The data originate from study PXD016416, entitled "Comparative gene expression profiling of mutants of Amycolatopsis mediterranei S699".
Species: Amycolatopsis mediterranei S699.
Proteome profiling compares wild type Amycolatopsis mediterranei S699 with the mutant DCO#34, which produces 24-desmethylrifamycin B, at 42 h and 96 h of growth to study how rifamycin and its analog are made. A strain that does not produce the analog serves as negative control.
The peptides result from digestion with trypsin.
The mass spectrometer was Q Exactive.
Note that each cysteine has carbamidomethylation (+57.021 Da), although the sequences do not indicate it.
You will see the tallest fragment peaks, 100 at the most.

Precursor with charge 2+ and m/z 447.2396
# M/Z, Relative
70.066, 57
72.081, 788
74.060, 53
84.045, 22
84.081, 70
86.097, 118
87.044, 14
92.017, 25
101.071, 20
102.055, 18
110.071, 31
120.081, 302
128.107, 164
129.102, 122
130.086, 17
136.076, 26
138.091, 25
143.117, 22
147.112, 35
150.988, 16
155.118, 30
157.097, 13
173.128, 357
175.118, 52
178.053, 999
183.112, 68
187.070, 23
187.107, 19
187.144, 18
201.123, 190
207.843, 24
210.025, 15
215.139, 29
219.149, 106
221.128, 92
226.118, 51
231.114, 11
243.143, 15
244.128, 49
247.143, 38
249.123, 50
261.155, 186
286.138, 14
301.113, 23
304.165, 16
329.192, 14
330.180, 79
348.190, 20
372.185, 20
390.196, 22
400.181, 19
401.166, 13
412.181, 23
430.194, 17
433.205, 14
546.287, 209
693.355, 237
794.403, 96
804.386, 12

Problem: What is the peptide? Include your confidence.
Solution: VTFVGENK, probability 0.99

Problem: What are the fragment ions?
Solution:
mz,ion
147.112,y1 +K
261.155,y2 +N
390.196,y3 +E
546.287,y5 +VG
693.355,y6 +F
794.403,y7 +T
201.123,b2 +VT
348.190,b3 +F
129.102,y1-H2O
130.086,y1-NH3
243.143,y2-H2O
244.128,y2-NH3
372.185,y3-H2O
430.194,y4-NH3
183.112,b2-H2O
330.180,b3-H2O
173.128,a2
157.097,internal VG
187.070,internal GE
219.149,internal FV-CO
221.128,internal TF-CO
231.114,internal TF-H2O
247.143,internal FV
249.123,internal TF
286.138,internal VGE
301.113,internal GEN
304.165,internal FVG
400.181,internal VGEN
433.205,internal FVGE
72.081,imm(V)
74.060,imm(T)
84.045,imm(E-H2O)
84.081,imm(K-NH3)
102.055,imm(E)
120.081,imm(F)

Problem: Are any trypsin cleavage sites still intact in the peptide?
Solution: None.

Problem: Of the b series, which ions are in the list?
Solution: b2 and b3.

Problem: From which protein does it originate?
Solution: Polyketide cyclase/dehydrase (RAM_22755, A0A9R0U9U1), residues 76 to 83.

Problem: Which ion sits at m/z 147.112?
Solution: The ion y1 gives the peak at m/z 147.112; it corresponds to the last residue (K), charge 1+.